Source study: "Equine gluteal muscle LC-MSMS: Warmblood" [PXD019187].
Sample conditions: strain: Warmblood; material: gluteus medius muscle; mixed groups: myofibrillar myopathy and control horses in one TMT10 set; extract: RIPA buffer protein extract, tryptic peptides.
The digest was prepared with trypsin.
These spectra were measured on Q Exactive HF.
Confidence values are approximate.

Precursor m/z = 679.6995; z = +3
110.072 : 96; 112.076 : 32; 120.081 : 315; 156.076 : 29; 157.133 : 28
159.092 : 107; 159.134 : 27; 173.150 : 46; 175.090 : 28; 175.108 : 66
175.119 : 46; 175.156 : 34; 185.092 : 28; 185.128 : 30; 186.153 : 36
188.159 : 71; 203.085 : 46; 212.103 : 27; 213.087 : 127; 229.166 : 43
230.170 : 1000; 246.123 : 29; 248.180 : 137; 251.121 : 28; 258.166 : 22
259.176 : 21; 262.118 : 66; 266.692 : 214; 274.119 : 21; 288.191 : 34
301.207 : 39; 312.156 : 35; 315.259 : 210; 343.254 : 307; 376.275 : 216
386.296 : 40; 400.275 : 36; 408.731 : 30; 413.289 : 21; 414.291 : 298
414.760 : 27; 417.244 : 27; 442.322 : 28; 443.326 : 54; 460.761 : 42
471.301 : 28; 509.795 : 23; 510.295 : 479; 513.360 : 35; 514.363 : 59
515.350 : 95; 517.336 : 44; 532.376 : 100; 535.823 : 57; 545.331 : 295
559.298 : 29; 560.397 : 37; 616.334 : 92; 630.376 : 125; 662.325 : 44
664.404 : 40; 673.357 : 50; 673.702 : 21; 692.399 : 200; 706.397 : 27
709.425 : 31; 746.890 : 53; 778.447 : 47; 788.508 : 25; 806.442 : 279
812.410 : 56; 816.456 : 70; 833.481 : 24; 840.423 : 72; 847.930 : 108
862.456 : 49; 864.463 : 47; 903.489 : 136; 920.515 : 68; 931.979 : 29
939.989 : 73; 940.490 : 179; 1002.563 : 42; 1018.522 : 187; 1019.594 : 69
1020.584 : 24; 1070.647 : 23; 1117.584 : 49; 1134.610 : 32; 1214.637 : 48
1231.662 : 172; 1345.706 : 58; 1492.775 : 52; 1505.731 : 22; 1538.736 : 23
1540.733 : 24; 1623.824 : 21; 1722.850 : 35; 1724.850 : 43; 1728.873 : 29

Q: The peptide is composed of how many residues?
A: It has 13 residues.

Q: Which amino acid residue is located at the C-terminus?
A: Lysine (K).

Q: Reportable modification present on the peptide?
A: Yes, modified as follows: a TMT 6/10/11-plex tag on the N-terminus and a TMT 6/10/11-plex tag on K13.

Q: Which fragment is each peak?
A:
ion	m/z
y1+ +K(+229.16)	376.275
y2+ +R	532.376
y2++	266.692
y4+ +WD	833.481
y4++	417.244
y5+ +S	920.515
y5++	460.761
y6++ +V	510.295
y7+ +D	1134.610
y8+ +P	1231.662
y8++	616.334
y9+ +N	1345.706
y9++	673.357
y10+ +F	1492.775
y10++	746.890
y11+ +M	1623.824
y11++	812.410
y12++ +A	847.930
b1+ +(+229.16)-L	343.254
b2+ +A	414.291
b3+ +M	545.331
b4+ +F	692.399
b5+ +N	806.442
b6+ +P	903.489
b7+ +D	1018.522
b8+ +V	1117.584
b11+ +SWD	1505.731
y2-H2O+	514.363
y2-NH3+	515.350
y3-NH3+	630.376
y4-NH3+	816.456
y4-NH3++	408.731
y6-NH3+	1002.563
y7-NH3++	559.298
y8-NH3+	1214.637
a1+	315.259
a2+	386.296
a3+	517.336
a4+	664.404
a5+	778.447
parent-H2O+++	673.702
internal AM-CO	175.090
internal PD-CO	185.092
internal AM	203.085
internal NP	212.103
internal PD	213.087
internal SW-CO	246.123
internal FN	262.118
internal SW	274.119
internal PDV	312.156
immonium F	120.081
immonium W	159.092
tag ion	230.170

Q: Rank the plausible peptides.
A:
1. (+229.16)-LAMFNPDVSWDRK(+229.16)	high

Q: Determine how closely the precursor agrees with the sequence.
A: The theoretical m/z is 679.7046, which gives an error of -7.5 ppm.